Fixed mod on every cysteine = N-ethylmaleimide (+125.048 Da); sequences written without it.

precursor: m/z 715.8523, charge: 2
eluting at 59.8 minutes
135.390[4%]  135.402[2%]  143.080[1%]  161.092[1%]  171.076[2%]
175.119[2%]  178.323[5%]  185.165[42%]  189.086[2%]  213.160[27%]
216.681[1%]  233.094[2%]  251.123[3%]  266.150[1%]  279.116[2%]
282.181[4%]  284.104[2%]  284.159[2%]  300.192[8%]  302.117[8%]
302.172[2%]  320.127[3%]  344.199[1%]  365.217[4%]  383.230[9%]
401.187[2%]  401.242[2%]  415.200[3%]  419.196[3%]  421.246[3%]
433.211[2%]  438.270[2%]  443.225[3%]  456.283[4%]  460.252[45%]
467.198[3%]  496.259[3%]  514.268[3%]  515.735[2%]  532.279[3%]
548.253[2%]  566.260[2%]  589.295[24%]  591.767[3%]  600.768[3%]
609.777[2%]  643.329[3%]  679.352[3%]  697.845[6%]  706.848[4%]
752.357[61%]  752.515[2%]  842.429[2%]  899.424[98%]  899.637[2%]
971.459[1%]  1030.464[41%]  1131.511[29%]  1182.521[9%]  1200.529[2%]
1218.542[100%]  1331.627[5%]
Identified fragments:
y1: 175.119
y4: 460.252
y5: 589.295
y6: 752.357
y7: 899.424
y8: 1030.464
y8^2: 515.735
y9: 1131.511
y9^2: 566.260
y10: 1218.542
y10^2: 609.777
y11: 1331.627
b2: 213.160
b3: 300.192
b4: 401.242
b5: 532.279
b6: 679.352
b8: 971.459
y4-NH3: 443.225
y10-H2O: 1200.529
y10-H2O^2: 600.768
b3-H2O: 282.181
b4-H2O: 383.230
b5-H2O: 514.268
a2: 185.165
prec-H2O^2: 706.848
int. ST-CO: 161.092
int. ST-H2O: 171.076
int. ST: 189.086
int. TM: 233.094
int. MF-CO: 251.123
int. MF: 279.116
int. LST-H2O: 284.159
int. STM-H2O: 302.117
int. LST: 302.172
int. STM: 320.127
int. LSTM: 433.211
int. STMF: 467.198
Suggested sequence: VLSTMFYEPSTR 99%
Modified residues: none; Monoisotopic mass: 1429.6912 Da; Precursor error: -0.8 ppm; Cleavages seen: 9 of 11; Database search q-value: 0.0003; Residues the ladder does not order: P9-T11

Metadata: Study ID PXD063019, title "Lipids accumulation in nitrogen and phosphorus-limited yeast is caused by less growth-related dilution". Organisms in this study: Yarrowia lipolytica and Rhodotorula toruloides. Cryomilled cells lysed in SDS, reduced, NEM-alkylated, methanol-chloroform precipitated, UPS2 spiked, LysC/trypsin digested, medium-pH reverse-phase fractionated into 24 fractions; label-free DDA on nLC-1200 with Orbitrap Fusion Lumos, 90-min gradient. Recorded for this sample: strain: IFO0880; material: cells; method: label-free data-dependent acquisition, Orbitrap Fusion Lumos. Protease for the digest: trypsin. Precursor fragmentation: HCD.